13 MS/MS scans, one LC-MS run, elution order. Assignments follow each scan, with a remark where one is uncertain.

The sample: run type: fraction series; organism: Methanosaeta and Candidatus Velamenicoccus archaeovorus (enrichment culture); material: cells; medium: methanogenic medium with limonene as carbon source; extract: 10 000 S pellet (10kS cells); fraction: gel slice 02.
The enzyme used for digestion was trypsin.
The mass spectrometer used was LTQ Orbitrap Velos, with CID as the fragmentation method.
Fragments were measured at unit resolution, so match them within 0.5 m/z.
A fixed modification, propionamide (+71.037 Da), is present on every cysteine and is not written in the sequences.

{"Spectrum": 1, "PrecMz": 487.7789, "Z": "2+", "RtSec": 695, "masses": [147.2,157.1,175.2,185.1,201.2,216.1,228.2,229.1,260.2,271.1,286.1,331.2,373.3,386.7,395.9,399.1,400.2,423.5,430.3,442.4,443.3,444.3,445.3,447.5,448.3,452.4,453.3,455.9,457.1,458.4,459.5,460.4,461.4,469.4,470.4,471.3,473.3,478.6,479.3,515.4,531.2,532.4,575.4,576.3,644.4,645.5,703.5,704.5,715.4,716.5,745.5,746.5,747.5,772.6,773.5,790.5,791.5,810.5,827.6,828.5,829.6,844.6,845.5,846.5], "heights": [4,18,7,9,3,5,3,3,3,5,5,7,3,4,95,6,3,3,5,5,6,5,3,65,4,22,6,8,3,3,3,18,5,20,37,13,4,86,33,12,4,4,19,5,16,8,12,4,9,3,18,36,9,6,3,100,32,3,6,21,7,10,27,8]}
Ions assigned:
m/z 147.2: y1
m/z 157.1: a2
m/z 185.1: b2
m/z 331.2: y3
m/z 395.9: y7(2+)
m/z 442.4: y4-H2O
m/z 452.4: y8(2+)
m/z 460.4: y4
m/z 461.4: y4 M+1
m/z 478.6: prec-H2O(2+)
m/z 515.4: b5
m/z 575.4: y5
m/z 576.3: y5 M+1
m/z 644.4: b6
m/z 645.5: b6 M+1
m/z 703.5: y6
m/z 704.5: y6 M+1
m/z 715.4: b7
m/z 716.5: b7 M+1
m/z 790.5: y7
m/z 791.5: y7 M+1
m/z 810.5: b8-H2O
m/z 828.5: b8
m/z 829.6: b8 M+1
Peptide call: AISKDEAIK 0.99

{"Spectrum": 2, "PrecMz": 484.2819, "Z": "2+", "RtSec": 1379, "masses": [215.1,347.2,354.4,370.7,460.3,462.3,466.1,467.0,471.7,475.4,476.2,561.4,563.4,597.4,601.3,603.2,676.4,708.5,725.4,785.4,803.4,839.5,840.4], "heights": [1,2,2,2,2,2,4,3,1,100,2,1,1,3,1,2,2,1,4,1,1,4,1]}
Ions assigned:
m/z 347.2: y3
m/z 475.4: prec-H2O(2+)
m/z 597.4: y5
m/z 725.4: y6
m/z 803.4: b7-H2O
Peptide call: EIQHLSIK 0.99

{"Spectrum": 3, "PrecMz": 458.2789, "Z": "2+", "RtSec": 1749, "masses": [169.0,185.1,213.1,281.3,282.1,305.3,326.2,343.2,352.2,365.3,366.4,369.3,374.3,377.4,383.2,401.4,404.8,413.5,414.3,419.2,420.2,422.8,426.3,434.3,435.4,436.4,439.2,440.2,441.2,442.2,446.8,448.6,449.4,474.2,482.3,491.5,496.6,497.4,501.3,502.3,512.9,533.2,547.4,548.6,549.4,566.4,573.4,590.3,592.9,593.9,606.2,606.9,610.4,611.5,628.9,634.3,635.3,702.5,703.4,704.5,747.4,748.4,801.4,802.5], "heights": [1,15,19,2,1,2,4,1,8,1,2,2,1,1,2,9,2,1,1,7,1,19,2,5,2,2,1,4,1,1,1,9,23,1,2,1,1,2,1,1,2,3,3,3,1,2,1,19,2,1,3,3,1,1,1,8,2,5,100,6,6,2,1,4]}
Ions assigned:
m/z 185.1: a2
m/z 213.1: b2
m/z 326.2: b3
m/z 352.2: y7(2+)
m/z 434.3: y4
m/z 435.4: y4 M+1
m/z 449.4: prec-H2O(2+)
m/z 533.2: y5
m/z 590.3: y6
m/z 703.4: y7
m/z 704.5: y7 M+1
m/z 802.5: y8
Peptide call: IVIGVESAK 0.99

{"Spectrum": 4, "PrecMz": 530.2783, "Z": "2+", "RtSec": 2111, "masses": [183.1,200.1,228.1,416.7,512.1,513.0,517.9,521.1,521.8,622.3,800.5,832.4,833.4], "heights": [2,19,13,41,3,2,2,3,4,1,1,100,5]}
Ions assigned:
m/z 200.1: a2
m/z 228.1: b2
m/z 416.7: y8(2+)
m/z 521.1: prec-H2O(2+)
m/z 622.3: y6
m/z 832.4: y8
m/z 833.4: y8 M+1
Peptide call: NIPLADASMK 0.60

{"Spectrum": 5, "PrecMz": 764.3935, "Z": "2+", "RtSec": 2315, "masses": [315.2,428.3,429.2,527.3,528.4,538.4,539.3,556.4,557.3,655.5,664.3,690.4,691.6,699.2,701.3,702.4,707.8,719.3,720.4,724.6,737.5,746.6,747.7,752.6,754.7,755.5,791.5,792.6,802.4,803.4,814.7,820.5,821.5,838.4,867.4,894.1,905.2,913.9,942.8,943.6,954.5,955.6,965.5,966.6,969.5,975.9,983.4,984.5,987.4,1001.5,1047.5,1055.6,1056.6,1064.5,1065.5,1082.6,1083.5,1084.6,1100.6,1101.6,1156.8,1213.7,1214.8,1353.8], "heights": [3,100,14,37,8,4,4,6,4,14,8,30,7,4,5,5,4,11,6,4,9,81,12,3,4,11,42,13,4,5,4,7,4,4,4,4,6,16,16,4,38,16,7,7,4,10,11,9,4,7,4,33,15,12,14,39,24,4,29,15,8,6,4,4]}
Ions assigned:
m/z 315.2: b3
m/z 428.3: y4
m/z 429.2: y4 M+1
m/z 527.3: y5
m/z 556.4: b6-H2O
m/z 655.5: y12-H2O(2+)
m/z 664.3: y12(2+)
m/z 690.4: y6
m/z 691.6: y6 M+1
m/z 707.8: y13(2+)
m/z 719.3: b7-H2O
m/z 755.5: prec-H2O(2+)
m/z 791.5: y7
m/z 792.6: y7 M+1
m/z 820.5: b8-H2O
m/z 838.4: b8
m/z 954.5: y8
m/z 955.6: y8 M+1
m/z 1001.5: b9
m/z 1055.6: y9
m/z 1056.6: y9 M+1
m/z 1082.6: b10-H2O
m/z 1100.6: b10
m/z 1101.6: b10 M+1
m/z 1156.8: y10
m/z 1213.7: y11
m/z 1214.8: y11 M+1
Peptide call: LSNGTTYTYVPGVR 0.99

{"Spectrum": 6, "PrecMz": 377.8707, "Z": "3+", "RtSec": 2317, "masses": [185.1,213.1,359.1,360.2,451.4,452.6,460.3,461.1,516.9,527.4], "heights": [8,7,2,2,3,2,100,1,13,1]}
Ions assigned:
m/z 185.1: a2
m/z 213.1: b2
m/z 360.2: b3
m/z 451.4: y7-H2O(2+)
m/z 460.3: y7(2+)
m/z 516.9: y8(2+)
Peptide call: VLFETVHMR 0.90

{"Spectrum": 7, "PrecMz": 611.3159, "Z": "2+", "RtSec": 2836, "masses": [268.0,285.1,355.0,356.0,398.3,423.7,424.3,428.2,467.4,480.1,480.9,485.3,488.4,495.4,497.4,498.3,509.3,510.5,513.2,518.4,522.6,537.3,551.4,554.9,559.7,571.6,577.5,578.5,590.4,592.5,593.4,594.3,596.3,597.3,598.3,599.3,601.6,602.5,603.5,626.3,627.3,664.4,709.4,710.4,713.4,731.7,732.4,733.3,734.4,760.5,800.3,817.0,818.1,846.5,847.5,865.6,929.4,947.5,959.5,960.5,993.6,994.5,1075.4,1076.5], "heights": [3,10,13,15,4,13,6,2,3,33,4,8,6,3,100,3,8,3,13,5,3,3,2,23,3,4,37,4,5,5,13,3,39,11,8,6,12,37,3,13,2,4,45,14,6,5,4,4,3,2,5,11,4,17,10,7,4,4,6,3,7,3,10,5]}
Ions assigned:
m/z 423.7: y7(2+)
m/z 485.3: a4
m/z 495.4: b4-H2O
m/z 497.4: y8(2+)
m/z 509.3: y4
m/z 510.5: y4 M+1
m/z 513.2: b4
m/z 554.9: y9(2+)
m/z 596.3: y5
m/z 597.3: y5 M+1
m/z 602.5: prec-H2O(2+)
m/z 626.3: b5
m/z 627.3: b5 M+1
m/z 709.4: y6
m/z 710.4: y6 M+1
m/z 713.4: b6
m/z 800.3: b7
m/z 846.5: y7
m/z 847.5: y7 M+1
m/z 929.4: b8-H2O
m/z 947.5: b8
m/z 993.6: y8
m/z 994.5: y8 M+1
m/z 1075.4: b9
m/z 1076.5: b9 M+1
Peptide call: IDFHLSSFQK 0.99

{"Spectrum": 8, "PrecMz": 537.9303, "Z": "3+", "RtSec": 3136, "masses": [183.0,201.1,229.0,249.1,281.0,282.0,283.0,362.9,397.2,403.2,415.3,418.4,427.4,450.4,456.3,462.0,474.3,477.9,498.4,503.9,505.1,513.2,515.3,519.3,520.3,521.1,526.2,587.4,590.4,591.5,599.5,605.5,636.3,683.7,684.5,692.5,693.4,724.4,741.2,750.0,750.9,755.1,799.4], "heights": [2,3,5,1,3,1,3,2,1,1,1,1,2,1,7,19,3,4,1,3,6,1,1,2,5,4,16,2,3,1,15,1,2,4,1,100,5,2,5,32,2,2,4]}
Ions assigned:
m/z 201.1: a2
m/z 229.0: b2
m/z 362.9: y6(2+)
m/z 427.4: y7(2+)
m/z 462.0: y11(3+)
m/z 474.3: y4
m/z 477.9: y8(2+)
m/z 526.2: b4-H2O or y9-H2O(2+)
m/z 587.4: y5
m/z 599.5: y10(2+)
m/z 692.5: y11(2+)
m/z 750.0: y12(2+)
Peptide call: LDWENTEHLALDR 0.99

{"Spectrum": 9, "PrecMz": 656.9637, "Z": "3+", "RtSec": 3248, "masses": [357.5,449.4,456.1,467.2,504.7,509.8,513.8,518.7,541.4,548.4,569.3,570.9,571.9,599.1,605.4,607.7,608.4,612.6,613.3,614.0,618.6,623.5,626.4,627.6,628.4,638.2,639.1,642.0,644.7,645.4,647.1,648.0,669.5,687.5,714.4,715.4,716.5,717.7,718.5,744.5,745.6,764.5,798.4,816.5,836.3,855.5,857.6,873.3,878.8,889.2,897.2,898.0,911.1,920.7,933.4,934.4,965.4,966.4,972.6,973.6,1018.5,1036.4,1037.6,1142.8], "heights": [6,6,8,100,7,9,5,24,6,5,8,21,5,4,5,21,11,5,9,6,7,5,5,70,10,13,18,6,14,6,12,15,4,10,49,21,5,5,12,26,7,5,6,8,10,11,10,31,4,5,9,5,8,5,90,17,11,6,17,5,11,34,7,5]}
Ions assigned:
m/z 467.2: y7(2+)
m/z 509.8: b9-H2O(2+)
m/z 518.7: b9(2+)
m/z 798.4: b7-H2O
m/z 816.5: b14(2+) or b7
m/z 836.3: y6
m/z 873.3: b8
m/z 933.4: y7
m/z 934.4: y7 M+1
m/z 1018.5: b9-H2O
m/z 1036.4: b9
m/z 1037.6: b9 M+1
Peptide call: QVWSSVEGYPGDYYYR 0.90

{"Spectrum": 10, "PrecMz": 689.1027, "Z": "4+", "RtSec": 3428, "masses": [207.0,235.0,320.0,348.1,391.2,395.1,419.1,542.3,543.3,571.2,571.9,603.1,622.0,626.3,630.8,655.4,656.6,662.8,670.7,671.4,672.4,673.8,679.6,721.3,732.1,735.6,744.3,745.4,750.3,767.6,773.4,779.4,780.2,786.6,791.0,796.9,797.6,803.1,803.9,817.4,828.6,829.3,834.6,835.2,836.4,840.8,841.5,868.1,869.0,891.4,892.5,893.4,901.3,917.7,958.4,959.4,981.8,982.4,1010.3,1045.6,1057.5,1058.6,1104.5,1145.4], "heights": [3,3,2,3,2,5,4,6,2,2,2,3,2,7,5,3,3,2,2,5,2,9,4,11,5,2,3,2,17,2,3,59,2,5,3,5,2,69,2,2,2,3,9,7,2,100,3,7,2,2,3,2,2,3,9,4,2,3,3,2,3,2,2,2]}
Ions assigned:
m/z 235.0: b2
m/z 348.1: b3
m/z 419.1: b4
m/z 673.8: y18(3+)
m/z 721.3: y20(3+)
m/z 750.3: y21(3+)
m/z 779.4: y22(3+)
m/z 786.6: y14(2+)
m/z 803.1: y23(3+)
m/z 829.3: y7-H2O
m/z 834.6: y24-H2O(3+)
m/z 840.8: y24(3+)
m/z 868.1: y15(2+)
m/z 917.7: y16(2+)
m/z 1010.3: y18(2+)
Peptide call: SFLASSAAGQVYTAPVDKIWADDKGR 0.90

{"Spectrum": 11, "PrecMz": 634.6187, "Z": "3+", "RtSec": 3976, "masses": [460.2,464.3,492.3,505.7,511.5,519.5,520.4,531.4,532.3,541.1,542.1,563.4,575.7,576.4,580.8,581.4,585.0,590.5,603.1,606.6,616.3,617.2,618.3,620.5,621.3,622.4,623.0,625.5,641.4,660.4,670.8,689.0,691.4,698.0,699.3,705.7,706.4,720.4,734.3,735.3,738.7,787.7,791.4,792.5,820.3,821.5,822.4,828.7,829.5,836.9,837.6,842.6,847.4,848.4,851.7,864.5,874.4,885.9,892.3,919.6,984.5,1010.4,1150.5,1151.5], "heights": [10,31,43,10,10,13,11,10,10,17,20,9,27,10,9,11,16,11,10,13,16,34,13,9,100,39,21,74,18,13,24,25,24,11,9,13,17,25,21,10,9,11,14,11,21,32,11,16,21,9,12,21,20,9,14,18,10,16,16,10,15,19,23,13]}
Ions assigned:
m/z 492.3: y4
m/z 505.7: b9(2+)
m/z 585.0: y10(2+) or b11(2+)
m/z 621.3: y5
m/z 622.4: y5 M+1
m/z 641.4: b12(2+)
m/z 734.3: b7 or y6
m/z 821.5: y7
m/z 822.4: y7 M+1
m/z 847.4: b8
m/z 848.4: b8 M+1
m/z 851.7: y15(2+)
m/z 864.5: b16(2+)
m/z 892.3: y8
m/z 1010.4: b9
Peptide call: LSEDSSDLYASLEDMAR 0.99

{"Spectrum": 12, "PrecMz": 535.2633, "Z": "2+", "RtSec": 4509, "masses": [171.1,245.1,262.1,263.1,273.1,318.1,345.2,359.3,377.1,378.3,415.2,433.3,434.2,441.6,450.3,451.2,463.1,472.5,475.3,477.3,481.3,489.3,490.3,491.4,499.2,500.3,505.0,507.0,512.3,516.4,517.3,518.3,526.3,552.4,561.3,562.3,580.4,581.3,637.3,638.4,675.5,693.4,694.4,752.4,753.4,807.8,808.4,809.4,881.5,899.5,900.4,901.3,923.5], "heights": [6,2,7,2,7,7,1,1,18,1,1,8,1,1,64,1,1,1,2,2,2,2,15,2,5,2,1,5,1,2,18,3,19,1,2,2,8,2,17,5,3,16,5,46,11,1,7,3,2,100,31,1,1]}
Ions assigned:
m/z 171.1: b2
m/z 262.1: y2
m/z 318.1: b3
m/z 377.1: y3
m/z 378.3: y3 M+1
m/z 433.3: b4
m/z 434.2: b4 M+1
m/z 450.3: y7(2+)
m/z 490.3: y4
m/z 491.4: y4 M+1
m/z 507.0: y8(2+)
m/z 526.3: prec-H2O(2+)
m/z 580.4: b5
m/z 581.3: b5 M+1
m/z 637.3: y5
m/z 638.4: y5 M+1
m/z 675.5: b6-H2O
m/z 693.4: b6
m/z 694.4: b6 M+1
m/z 752.4: y6
m/z 753.4: y6 M+1
m/z 808.4: b7
m/z 809.4: b7 M+1
m/z 899.5: y7
m/z 900.4: y7 M+1
Peptide call: GLFDFLDDK 0.99

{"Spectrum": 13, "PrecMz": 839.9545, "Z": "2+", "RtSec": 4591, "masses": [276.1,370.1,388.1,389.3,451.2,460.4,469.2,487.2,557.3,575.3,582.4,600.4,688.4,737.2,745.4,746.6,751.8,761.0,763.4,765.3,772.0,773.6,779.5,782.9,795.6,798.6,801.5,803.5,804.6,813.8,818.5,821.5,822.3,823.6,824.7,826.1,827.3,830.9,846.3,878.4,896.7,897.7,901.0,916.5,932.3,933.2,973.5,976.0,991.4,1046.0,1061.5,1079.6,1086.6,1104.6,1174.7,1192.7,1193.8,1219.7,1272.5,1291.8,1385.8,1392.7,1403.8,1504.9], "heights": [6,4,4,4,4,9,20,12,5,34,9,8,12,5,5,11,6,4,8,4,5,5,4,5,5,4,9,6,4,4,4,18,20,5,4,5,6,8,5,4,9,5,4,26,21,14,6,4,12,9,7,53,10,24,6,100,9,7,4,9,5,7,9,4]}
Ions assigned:
m/z 276.1: y2
m/z 370.1: b4-H2O
m/z 388.1: b4
m/z 389.3: y3
m/z 460.4: y4
m/z 469.2: b5-H2O
m/z 487.2: b5
m/z 557.3: y5-H2O
m/z 575.3: y5
m/z 582.4: b6-H2O
m/z 600.4: b6
m/z 688.4: y6
m/z 745.4: b7-H2O
m/z 761.0: y13(2+)
m/z 763.4: b7
m/z 801.5: y7
m/z 830.9: prec-H2O(2+)
m/z 878.4: b8
m/z 916.5: y8
m/z 973.5: b9-H2O
m/z 991.4: b9
m/z 1061.5: y9-H2O
m/z 1079.6: y9
m/z 1086.6: b10-H2O
m/z 1104.6: b10
m/z 1174.7: y10-H2O
m/z 1192.7: y10
m/z 1193.8: y10 M+1
m/z 1219.7: b11
m/z 1291.8: y11
m/z 1385.8: b13-H2O
m/z 1392.7: y12
m/z 1403.8: b13
m/z 1504.9: b14
Peptide call: SAQTVIYDILDALTR 0.99